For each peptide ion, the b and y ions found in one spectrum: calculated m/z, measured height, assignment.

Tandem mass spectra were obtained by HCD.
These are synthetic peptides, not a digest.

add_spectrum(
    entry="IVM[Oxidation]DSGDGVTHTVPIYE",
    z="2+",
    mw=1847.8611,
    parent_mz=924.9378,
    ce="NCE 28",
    ions=[(1636.716, 6, "y15"), (1538.752, 10, "b15"), (1489.681, 13, "y14"), (1425.668, 3, "b14"), (1374.654, 9, "y13"), (1328.615, 47, "b13"), (1287.622, 12, "y12"), (1230.600, 8, "y11"), (1229.547, 10, "b12"), (1115.573, 6, "y10"), (959.483, 6, "y8"), (890.392, 3, "b9"), (868.396, 3, "y16++"), (858.436, 3, "y7"), (818.862, 4, "y15++"), (769.880, 5, "b15++"), (745.344, 6, "y14++"), (713.338, 13, "b14++"), (664.811, 11, "b13++"), (620.329, 4, "y5"), (619.276, 3, "b6"), (615.277, 7, "b12++"), (562.254, 7, "b5"), (521.261, 100, "y4"), (480.245, 2, "y8++"), (475.222, 6, "b4"), (424.208, 2, "y3"), (360.195, 20, "b3"), (311.124, 76, "y2"), (213.160, 20, "b2"), (148.060, 9, "y1")]
)

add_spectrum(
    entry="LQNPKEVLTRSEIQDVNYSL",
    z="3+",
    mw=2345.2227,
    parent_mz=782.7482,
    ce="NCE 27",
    ions=[(1508.843, 1, "b13"), (1395.759, 3, "b12"), (1108.071, 2, "b19++"), (1064.555, 18, "b18++"), (983.024, 100, "b17++"), (926.002, 43, "b16++"), (876.468, 93, "b15++"), (818.954, 25, "b14++"), (809.452, 4, "b7"), (754.925, 22, "b13++"), (710.383, 31, "b6"), (698.383, 17, "b12++"), (633.862, 2, "b11++"), (590.346, 1, "b10++"), (496.240, 2, "y4"), (453.246, 1, "b4"), (382.197, 9, "y3"), (356.193, 15, "b3"), (242.150, 26, "b2"), (219.134, 60, "y2"), (132.102, 22, "y1")]
)

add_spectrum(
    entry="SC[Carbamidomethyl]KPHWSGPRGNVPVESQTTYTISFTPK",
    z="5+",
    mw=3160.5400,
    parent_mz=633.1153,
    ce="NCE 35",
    ions=[(1158.604, 2, "y10"), (1057.556, 6, "y9"), (1002.479, 4, "b18++"), (956.509, 17, "y8"), (938.450, 10, "b17++"), (894.934, 17, "b16++"), (830.412, 35, "b15++"), (793.445, 26, "y7"), (780.878, 6, "b14++"), (732.352, 100, "b13++"), (702.338, 2, "b19+++"), (692.398, 20, "y6"), (682.817, 17, "b12++"), (625.969, 4, "b17+++"), (610.277, 7, "b5"), (597.285, 10, "b10++"), (596.958, 7, "b16+++"), (579.314, 30, "y5"), (553.944, 9, "b15+++"), (520.921, 10, "b14+++"), (492.282, 6, "y4"), (488.570, 35, "b13+++"), (478.758, 2, "y8++"), (473.218, 2, "b4"), (455.547, 3, "b12+++"), (398.682, 2, "b6++"), (376.165, 3, "b3"), (346.703, 2, "y6++"), (345.213, 12, "y3"), (266.123, 3, "b6+++"), (248.070, 14, "b2"), (244.166, 47, "y2"), (147.113, 17, "y1")]
)

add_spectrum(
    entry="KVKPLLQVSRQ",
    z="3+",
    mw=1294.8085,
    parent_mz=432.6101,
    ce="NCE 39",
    ions=[(940.557, 18, "y8"), (843.505, 7, "y7"), (807.545, 1, "b7"), (730.421, 22, "y6"), (679.487, 2, "b6"), (617.337, 55, "y5"), (584.364, 1, "y10++"), (566.402, 6, "b5"), (534.830, 2, "y9++"), (489.278, 100, "y4"), (470.782, 3, "y8++"), (404.276, 1, "b7++"), (390.210, 74, "y3"), (365.714, 1, "y6++"), (356.266, 11, "b3"), (340.247, 8, "b6++"), (303.178, 11, "y2"), (283.705, 2, "b5++"), (228.171, 26, "b2"), (195.608, 1, "y3++"), (147.076, 26, "y1")]
)

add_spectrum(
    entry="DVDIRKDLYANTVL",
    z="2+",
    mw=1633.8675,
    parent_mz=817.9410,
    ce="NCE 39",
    ions=[(1404.712, 4, "b12"), (1303.664, 21, "b11"), (1192.668, 4, "y10"), (1189.621, 29, "b10"), (1118.584, 34, "b9"), (955.521, 37, "b8"), (842.437, 99, "b7"), (727.410, 25, "b6"), (702.859, 3, "b12++"), (680.361, 11, "y6"), (652.336, 15, "b11++"), (599.315, 36, "b5"), (595.314, 16, "b10++"), (559.796, 8, "b9++"), (478.264, 10, "b8++"), (443.214, 8, "b4"), (421.722, 19, "b7++"), (330.130, 84, "b3"), (231.170, 32, "y2"), (215.103, 100, "b2"), (132.102, 10, "y1")]
)

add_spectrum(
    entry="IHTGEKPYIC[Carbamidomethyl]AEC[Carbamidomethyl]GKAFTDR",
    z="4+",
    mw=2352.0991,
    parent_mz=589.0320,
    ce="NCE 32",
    ions=[(1154.526, 11, "y10"), (954.446, 18, "y8"), (844.382, 91, "y14++"), (795.856, 20, "y13++"), (794.416, 26, "y7"), (737.394, 16, "y6"), (714.324, 38, "y12++"), (701.659, 100, "y18+++"), (667.977, 14, "y17+++"), (666.357, 9, "b6"), (657.782, 45, "y11++"), (635.816, 11, "b11++"), (609.299, 72, "y5"), (577.767, 13, "y10++"), (563.257, 9, "y14+++"), (538.262, 40, "y4"), (391.194, 17, "y3"), (352.198, 13, "b3"), (251.150, 100, "b2"), (175.119, 31, "y1")]
)

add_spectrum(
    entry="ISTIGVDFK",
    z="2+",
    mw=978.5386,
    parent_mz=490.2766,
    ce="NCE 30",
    ions=[(866.462, 96, "y8"), (779.430, 78, "y7"), (678.382, 45, "y6"), (565.298, 100, "y5"), (508.277, 13, "y4"), (472.277, 7, "b5"), (409.208, 24, "y3"), (339.695, 8, "y6++"), (302.171, 5, "b3"), (294.181, 47, "y2"), (201.123, 53, "b2"), (147.113, 33, "y1")]
)

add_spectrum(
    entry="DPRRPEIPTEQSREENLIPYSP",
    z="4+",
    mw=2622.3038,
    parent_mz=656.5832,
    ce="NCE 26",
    ions=[(1081.053, 4, "b18++"), (1024.511, 5, "b17++"), (836.766, 33, "y21+++"), (836.754, 33, "b21+++"), (807.743, 21, "b20+++"), (753.389, 4, "b19+++"), (721.038, 100, "b18+++"), (652.828, 5, "y11++"), (463.219, 24, "y4"), (213.087, 2, "b2"), (203.103, 34, "y2"), (116.071, 58, "y1")]
)

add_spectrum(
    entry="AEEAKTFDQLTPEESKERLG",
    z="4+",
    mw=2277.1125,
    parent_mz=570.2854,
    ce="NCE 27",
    ions=[(1258.664, 1, "y11"), (1145.580, 4, "y10"), (1133.547, 1, "b10"), (1044.532, 26, "y9"), (1020.463, 8, "b9"), (947.479, 3, "y8"), (939.484, 2, "y16++"), (892.405, 5, "b8"), (875.436, 11, "y15++"), (824.912, 5, "y14++"), (818.437, 6, "y7"), (777.378, 2, "b7"), (751.378, 8, "y13++"), (736.366, 15, "y19+++"), (693.865, 9, "y12++"), (693.352, 87, "y18+++"), (689.394, 8, "y6"), (650.337, 32, "y17+++"), (629.836, 25, "y11++"), (626.658, 16, "y16+++"), (617.801, 2, "b11++"), (602.362, 2, "y5"), (573.293, 69, "y10++"), (567.277, 1, "b10++"), (529.262, 1, "b5"), (522.770, 100, "y9++"), (510.735, 4, "b9++"), (501.255, 1, "y13+++"), (474.267, 6, "y4"), (446.706, 3, "b8++"), (409.722, 3, "y7++"), (401.167, 2, "b4"), (382.531, 3, "y10+++"), (348.849, 4, "y9+++"), (345.201, 6, "y6++"), (330.130, 6, "b3"), (201.087, 65, "b2"), (189.123, 1, "y2")]
)

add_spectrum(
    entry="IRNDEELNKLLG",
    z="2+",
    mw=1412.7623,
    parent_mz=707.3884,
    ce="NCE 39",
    ions=[(1112.569, 28, "b9"), (984.474, 71, "b8"), (870.432, 53, "b7"), (757.348, 100, "b6"), (669.872, 3, "b11++"), (628.305, 27, "b5"), (613.330, 45, "b10++"), (556.788, 6, "b9++"), (499.262, 37, "b4"), (384.235, 4, "b3"), (379.177, 3, "b6++"), (302.207, 2, "y3"), (270.192, 8, "b2"), (189.123, 7, "y2")]
)